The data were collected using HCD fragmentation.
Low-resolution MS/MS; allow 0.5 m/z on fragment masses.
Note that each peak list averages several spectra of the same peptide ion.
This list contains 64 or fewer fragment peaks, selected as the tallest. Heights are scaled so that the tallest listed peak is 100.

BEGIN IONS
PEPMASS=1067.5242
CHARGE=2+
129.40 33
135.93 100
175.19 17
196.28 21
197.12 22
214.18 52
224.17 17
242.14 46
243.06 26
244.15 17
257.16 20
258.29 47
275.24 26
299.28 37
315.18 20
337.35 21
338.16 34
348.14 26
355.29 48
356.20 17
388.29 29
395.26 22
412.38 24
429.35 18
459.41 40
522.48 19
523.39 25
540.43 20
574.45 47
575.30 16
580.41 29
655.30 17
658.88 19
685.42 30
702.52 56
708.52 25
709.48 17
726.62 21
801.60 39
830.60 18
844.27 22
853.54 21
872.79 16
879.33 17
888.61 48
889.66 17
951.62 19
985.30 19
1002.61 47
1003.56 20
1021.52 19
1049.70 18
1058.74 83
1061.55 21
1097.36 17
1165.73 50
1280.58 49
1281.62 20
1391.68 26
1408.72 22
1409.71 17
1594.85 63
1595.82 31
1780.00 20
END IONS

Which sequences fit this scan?
QLLGQGEQDYNSVQDALQK (0.99)

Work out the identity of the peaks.
a2 at 214.18, b2-18 at 224.17, b2 at 242.14, y2-17 at 258.29, y2 at 275.24, b3-18 at 337.35, b3 at 355.29, y3 at 388.29, b4-17 at 395.26, b4 at 412.38, y4 at 459.41, b5-18 at 522.48, b5-17 at 523.39, b5 at 540.43, y5 at 574.45, y5 M+1 at 575.30, b6-17 at 580.41, y6-17 at 685.42, y6 at 702.52, b7-18 at 708.52, b7 at 726.62, y7 at 801.60, y8 at 888.61, y8 M+1 at 889.66, b9-18 at 951.62, y9 at 1002.61, y9 M+1 at 1003.56, precursor-18^2 at 1058.74, y10 at 1165.73, y11 at 1280.58, y11 M+1 at 1281.62, y12-17 at 1391.68, y12 at 1408.72, y12 M+1 at 1409.71, y14 at 1594.85, y14 M+1 at 1595.82, y16 at 1780.00

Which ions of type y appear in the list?
y2, y3, y4, y5, y6, y7, y8, y9, y10, y11, y12, y14 and y16.